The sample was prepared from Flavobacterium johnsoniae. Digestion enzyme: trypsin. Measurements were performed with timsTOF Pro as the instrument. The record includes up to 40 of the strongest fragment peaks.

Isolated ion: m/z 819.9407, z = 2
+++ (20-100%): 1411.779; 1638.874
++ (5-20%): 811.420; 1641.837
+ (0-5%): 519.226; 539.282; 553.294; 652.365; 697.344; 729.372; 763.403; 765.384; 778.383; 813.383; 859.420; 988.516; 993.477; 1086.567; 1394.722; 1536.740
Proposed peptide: INPDLVKDENGSPIK [probable]
PTMs: none
Formula: C71H119N19O25
Calculated monoisotopic mass: 1637.8625 Da
Explained intensity: 65%
Precursor neutral mass: 1637.867 Da
Residues whose order the peaks leave open: N2-L5, D8-K15
Identified fragments: 859.420 is y8+, 1086.567 is y10+, 763.403 is y14++, 553.294 is b5+, 652.365 is b6+, 1394.722 is y13-NH3+, 811.420 is parent-NH3++, 1638.874 is parent+